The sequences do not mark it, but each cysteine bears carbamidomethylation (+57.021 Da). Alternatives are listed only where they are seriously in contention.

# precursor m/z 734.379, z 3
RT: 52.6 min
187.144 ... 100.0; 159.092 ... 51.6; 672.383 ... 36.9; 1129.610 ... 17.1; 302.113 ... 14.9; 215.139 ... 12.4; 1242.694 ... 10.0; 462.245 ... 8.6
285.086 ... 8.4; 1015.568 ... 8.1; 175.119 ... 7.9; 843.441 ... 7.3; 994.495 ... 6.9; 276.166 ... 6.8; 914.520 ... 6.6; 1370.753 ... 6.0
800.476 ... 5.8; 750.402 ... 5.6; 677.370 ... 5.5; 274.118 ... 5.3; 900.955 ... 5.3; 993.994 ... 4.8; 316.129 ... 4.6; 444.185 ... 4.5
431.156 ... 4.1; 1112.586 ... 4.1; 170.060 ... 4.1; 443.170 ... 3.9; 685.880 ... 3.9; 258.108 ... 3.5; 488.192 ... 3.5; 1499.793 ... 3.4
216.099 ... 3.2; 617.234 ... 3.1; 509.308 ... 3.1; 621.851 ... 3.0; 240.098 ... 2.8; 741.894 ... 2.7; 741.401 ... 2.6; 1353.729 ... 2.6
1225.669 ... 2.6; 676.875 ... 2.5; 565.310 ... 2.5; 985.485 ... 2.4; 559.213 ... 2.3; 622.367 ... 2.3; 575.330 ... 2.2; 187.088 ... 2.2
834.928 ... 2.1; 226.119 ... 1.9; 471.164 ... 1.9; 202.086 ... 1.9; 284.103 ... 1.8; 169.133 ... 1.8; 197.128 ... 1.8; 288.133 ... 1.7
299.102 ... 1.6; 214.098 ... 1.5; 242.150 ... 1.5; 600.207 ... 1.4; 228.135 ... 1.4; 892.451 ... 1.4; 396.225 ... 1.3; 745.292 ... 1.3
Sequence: TIWDWEQLNTNKPIWTR
Conf.: high
Modified residues: none
Formula: C102H149N27O28
Theoretical neutral mass: 2200.1065 Da
Intensity explained: 91%
Bond coverage: 15 of 16
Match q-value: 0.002
Stretches of unproven order: T1-I2
Labelled peaks: 175.119 y1+, 276.166 y2+, 462.245 y3+, 575.330 y4+, 672.383 y5+, 800.476 y6+, 914.520 y7+, 1015.568 y8+, 1129.610 y9+, 565.310 y9++, 1242.694 y10+, 621.851 y10++, 1370.753 y11+, 685.880 y11++, 1499.793 y12+, 750.402 y12++, 843.441 y13++, 900.955 y14++, 993.994 y15++, 215.139 b2+, 1112.586 y9-NH3+, 1225.669 y10-NH3+, 1353.729 y11-NH3+, 676.875 y11-H2O++, 677.370 y11-NH3++, 741.401 y12-H2O++, 741.894 y12-NH3++, 834.928 y13-NH3++, 985.485 y15-NH3++, 197.128 b2-H2O+, 187.144 a2+, 216.099 int NT, 228.135 int LN, 240.098 int EQ-H2O, 242.150 int QL, 258.108 int EQ, 274.118 int WD-CO, 288.133 int WT, 302.113 int WD, 316.129 int WE, 431.156 int DWE, 444.185 int WEQ, 488.192 int WDW, 559.213 int DWEQ, 617.234 int WDWE, 159.092 imm W, 994.495 y15++ isotope

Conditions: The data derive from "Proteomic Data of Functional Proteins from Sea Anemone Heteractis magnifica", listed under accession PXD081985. Sample conditions: organism: Heteractis magnifica; material: tentacle tissue. Digestion protease: trypsin. Acquisition details: instrument Q Exactive, fragmentation HCD.